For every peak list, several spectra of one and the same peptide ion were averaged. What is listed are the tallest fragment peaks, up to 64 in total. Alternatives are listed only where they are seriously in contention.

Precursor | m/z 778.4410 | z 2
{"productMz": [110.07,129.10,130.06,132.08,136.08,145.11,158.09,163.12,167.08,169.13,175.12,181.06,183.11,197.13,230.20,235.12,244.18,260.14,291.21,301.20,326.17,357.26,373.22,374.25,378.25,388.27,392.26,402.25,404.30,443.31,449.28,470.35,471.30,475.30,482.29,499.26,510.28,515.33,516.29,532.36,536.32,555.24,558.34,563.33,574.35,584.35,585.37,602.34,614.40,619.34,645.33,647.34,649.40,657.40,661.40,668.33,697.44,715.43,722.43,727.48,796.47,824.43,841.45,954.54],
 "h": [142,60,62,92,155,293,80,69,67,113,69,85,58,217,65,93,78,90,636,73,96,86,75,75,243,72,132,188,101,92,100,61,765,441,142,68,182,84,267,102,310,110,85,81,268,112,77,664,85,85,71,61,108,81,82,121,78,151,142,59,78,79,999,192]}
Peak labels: 145.11: whole tag, 158.09: y1-17, 175.12: y1, 244.18: b1, 326.17: PVE internal, 357.26: b2, 443.31: a3, 471.30: b3, 499.26: y4-17, 516.29: y4, 574.35: a4, 602.34: b4, 645.33: y5, 715.43: b5, 841.45: y7, 954.54: y8
Best hit: [+144.1021]-VLNMLPVELNNR
Match confidence: 99%
PTMs: an iTRAQ 4-plex tag on the N-terminus
Formula: C65[13C]3H118N19[15N]O19S
Calculated mass: 1554.8674 Da
Intensity explained: 42%

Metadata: The origin of the sample is Plasmodium falciparum. Precursors were fragmented using HCD.